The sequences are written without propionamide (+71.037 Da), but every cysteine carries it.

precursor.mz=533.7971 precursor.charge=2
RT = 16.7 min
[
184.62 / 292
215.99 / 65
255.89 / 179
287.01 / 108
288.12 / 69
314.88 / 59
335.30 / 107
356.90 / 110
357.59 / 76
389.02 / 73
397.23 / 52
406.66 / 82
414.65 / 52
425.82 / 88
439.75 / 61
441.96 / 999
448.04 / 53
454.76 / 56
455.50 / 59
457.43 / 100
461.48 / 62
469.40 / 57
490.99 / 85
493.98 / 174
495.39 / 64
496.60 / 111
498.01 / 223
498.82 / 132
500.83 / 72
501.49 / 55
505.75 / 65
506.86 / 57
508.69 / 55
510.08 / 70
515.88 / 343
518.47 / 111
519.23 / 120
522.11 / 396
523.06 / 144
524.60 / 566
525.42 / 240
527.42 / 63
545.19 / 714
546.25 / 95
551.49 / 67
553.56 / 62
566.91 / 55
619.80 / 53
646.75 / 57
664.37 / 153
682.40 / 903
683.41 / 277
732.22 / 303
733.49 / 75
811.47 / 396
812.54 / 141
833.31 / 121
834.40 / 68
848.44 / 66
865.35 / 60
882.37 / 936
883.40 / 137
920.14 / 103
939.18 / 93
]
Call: ALAEHPITSK
Confidence: 0.99
Mods: none; Formula: C47H79N13O15; Monoisotopic mass: 1065.5819 Da; Share of listed intensity explained: 58%; Bonds covered: 7 of 9; Neutral mass: 1065.580 Da; Residues the ladder does not order: A1-L2, S9-K10
Peak annotations:
y8 2+: 441.96
y8: 882.37
y6: 682.40
y5: 545.19
precursor-H2O 2+: 524.60
y7: 811.47
b5: 522.11
b7: 732.22
y6 13C: 683.41
b5 13C: 523.06
y7 13C: 812.54
y8 13C: 883.40
b8: 833.31
y5 13C: 546.25
b8 13C: 834.40
y2-H2O: 215.99
y8-NH3: 865.35
y4: 448.04

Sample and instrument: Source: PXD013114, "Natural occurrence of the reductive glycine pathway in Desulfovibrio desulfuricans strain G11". The specimen is from Desulfovibrio falkowii. Tests whether Desulfovibrio desulfuricans strain G11 fixes CO2 through the reductive glycine pathway. Label-free proteomes of cells grown autotrophically (H2/CO2/sulphate) were compared with cells grown heterotrophically with added acetate (acetate/H2/CO2/sulphate), in biological replicates; only two heterotrophic runs are in this set. Sample details: strain: G11 (DSM 7057); material: cells; medium: heterotrophic (acetate/H2/CO2/sulphate); time: late exponential phase. Enzyme: trypsin. Mass spectrometer LTQ Orbitrap, fragmentation CID. Fragment m/z values are accurate only to about 0.5.